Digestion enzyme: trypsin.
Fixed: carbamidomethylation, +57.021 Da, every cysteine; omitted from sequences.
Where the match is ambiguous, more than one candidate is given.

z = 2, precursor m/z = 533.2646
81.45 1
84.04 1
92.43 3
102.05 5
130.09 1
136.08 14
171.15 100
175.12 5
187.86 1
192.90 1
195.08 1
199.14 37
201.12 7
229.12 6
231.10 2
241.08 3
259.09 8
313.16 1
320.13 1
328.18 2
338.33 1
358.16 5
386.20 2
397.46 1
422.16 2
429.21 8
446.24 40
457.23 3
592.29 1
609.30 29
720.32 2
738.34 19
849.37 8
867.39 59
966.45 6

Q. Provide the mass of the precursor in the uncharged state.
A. Neutral mass: 1064.515 Da; formula: (m/z − 1.00728) × 2.

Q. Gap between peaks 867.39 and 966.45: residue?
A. A residue mass of 99.07, that of valine (V), matches the observed gap of 99.06.

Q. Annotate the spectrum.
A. imm(E-H2O) (84.04); imm(E) (102.05); imm(Y) (136.08); a2+ (171.15); y1+ (175.12); b2+ (199.14); int. VE-CO (201.12); int. VE (229.12); int. EE-CO (231.10); int. EE-H2O (241.08); int. EE (259.09); b3+ (328.18); int. VEE (358.16); int. EEY (422.16); y4-NH3+ (429.21); y4+ (446.24); b4+ (457.23); y5+ (609.30); y6-H2O+ (720.32); y6+ (738.34); y7-H2O+ (849.37); y7+ (867.39); y8+ (966.45)

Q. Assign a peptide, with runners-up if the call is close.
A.
1. VVEEYPSSR (prob. 99%)

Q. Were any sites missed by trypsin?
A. Zero missed sites.